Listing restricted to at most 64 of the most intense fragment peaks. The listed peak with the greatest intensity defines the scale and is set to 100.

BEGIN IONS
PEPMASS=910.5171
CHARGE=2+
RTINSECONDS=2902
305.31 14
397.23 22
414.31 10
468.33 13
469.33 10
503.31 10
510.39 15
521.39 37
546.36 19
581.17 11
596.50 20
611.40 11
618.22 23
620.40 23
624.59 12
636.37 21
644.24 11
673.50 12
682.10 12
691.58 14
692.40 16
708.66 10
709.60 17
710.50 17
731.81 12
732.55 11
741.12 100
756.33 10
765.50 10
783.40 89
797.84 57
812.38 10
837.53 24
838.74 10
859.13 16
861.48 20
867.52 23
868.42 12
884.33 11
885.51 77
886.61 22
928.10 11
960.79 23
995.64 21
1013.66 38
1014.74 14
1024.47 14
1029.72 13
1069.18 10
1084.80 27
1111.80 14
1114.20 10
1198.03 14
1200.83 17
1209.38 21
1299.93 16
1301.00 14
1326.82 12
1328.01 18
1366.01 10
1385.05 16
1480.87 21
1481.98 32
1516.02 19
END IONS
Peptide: LLLPGELAKH(cam)AVSEGTK
Estimated probability: 90%
Modified residues: carbamidomethylation on H10
Theoretical neutral mass: 1819.0203 Da
Precursor error: -0.4 ppm
Share of listed intensity explained: 48%
Cleavages seen: 10 of 16
Measured neutral mass: 1819.020 Da
Peak annotations:
741.12 → y14(2+)
885.51 → y8
797.84 → y15(2+)
1013.66 → y9
521.39 → y5
1084.80 → y10
867.52 → y8-H2O
620.40 → y6
886.61 → y8+i
1480.87 → y14
995.64 → y9-H2O
1516.02 → b14
1200.83 → b11
1299.93 → b12
691.58 → y7
1111.80 → b10-H2O
305.31 → y3
1014.74 → y9+i
1301.00 → b12+i
673.50 → y7-H2O
868.42 → y8-H2O+i
1326.82 → y12
708.66 → a7
503.31 → y5-H2O

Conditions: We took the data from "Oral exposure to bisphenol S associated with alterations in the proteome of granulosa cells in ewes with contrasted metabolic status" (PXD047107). The material is from Ovis aries. Protease: trypsin. Instrument used: LTQ Orbitrap Velos. The fragment scans are low resolution (about ±0.5 m/z).